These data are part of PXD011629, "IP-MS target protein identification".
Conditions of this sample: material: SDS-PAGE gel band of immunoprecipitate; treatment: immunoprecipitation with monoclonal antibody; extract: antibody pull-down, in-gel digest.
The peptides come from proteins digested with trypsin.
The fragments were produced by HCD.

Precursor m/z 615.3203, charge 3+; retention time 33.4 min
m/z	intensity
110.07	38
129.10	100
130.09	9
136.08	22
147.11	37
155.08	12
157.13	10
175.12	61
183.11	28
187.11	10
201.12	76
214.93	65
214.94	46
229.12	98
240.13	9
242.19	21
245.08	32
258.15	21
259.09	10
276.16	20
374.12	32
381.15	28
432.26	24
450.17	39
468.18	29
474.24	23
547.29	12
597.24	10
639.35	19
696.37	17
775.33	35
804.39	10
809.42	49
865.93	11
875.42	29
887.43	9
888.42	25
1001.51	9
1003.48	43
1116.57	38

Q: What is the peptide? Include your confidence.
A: LDEELKIQAQEDREK
Confidence: high

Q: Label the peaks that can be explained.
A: y1-H2O (129.10) | y1-NH3 (130.09) | y1 (147.11) | a2 (201.12) | b2 (229.12) | y2-H2O (258.15) | y2 (276.16) | internal DEE (374.12) | y3 (432.26) | y4 (547.29) | y6 (804.39) | y14^2 (865.93) | y7 (875.42) | y8 (1003.48) | y9 (1116.57)

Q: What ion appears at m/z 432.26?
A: That's y3 at m/z 432.26, in other words the last 3 residues (REK), charge 1+.

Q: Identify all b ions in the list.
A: b2.

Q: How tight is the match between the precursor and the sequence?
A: The error is +3.7 ppm, given a calculated m/z of 615.3181.